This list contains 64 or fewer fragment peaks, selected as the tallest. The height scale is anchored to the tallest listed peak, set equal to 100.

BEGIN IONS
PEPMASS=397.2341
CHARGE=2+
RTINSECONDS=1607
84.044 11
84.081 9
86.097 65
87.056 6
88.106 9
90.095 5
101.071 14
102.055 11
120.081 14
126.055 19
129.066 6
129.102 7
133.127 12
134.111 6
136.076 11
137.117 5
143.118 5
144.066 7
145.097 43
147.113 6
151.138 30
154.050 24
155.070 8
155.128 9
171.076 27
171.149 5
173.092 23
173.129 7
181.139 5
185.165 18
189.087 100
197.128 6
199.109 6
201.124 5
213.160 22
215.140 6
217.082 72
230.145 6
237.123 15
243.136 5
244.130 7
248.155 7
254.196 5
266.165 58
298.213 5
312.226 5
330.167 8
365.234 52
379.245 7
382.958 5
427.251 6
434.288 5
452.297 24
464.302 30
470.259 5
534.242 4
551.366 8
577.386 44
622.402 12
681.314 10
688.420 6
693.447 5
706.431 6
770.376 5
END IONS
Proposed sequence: SELVVDK[Label:2H(4)]
Probability correct: 0.99
Modifications: a SILAC label on K7; Molecular formula: C34H56[2H]4N8O13; Theoretical neutral mass: 792.4531 Da; Backbone bonds with an ion: 6 of 6; Protein match: Centrin-3 (CETN3, O15182); Position in protein: 7-13; Taxon: Homo sapiens; Measured neutral mass: 792.454 Da; Order taken from the database: none
Labelled peaks:
m/z 151.138: y1
m/z 266.165: y2
m/z 365.234: y3
m/z 464.302: y4
m/z 577.386: y5
m/z 706.431: y6
m/z 217.082: b2
m/z 330.167: b3
m/z 133.127: y1-H2O
m/z 134.111: y1-NH3
m/z 248.155: y2-H2O
m/z 688.420: y6-H2O
m/z 189.087: a2
m/z 185.165: LV-CO internal
m/z 213.160: LV internal
m/z 215.140: EL-CO internal
m/z 243.136: EL internal
m/z 312.226: LVV internal
m/z 84.044: imm E-H2O
m/z 86.097: imm L/I
m/z 102.055: imm E

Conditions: The sample was taken from Homo sapiens. Experimental condition: strain: HAP1; material: cells; dose: 5 µM; time: 4 hours; extract: diGly (ubiquitin remnant) peptide enrichment. The peptides come from proteins digested with trypsin. Spectra were acquired by HCD fragmentation; the instrument was Q Exactive Plus.